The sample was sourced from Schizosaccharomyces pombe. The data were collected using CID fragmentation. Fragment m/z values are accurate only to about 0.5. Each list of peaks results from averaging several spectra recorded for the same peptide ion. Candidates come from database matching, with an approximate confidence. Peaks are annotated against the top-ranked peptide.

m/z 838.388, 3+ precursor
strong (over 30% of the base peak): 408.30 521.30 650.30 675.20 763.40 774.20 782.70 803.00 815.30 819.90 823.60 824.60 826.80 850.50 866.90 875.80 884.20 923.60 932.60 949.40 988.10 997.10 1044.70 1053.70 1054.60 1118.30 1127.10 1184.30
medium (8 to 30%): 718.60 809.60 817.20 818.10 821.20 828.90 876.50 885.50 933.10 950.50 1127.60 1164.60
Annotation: 408.30 (y3) | 521.30 (y4) | 650.30 (y5) | 675.20 (b11^2) | 718.60 (b12^2) | 763.40 (y6) | 782.70 (b13^2) | 815.30 (y14^2) | 850.50 (y7) | 875.80 (b15^2) | 885.50 (b7) | 932.60 (b16^2) | 949.40 (y8) | 950.50 (y8 13C) | 997.10 (b17^2) | 1053.70 (b18^2) | 1127.10 (b19^2) | 1164.60 (y10) | 1184.30 (b20^2)
Proposed peptides: {"LNIHYDEYDGESQVSLELM[+15.9949]NK": "99%"}
Mods: oxidation on M19
Formula: C108H165N27O40S
Protein: Probable arginine--tRNA ligase, cytoplasmic (mrs1, O74781)
Species: Schizosaccharomyces pombe
Residues whose order the peaks leave open: L1-E7, Y8-E11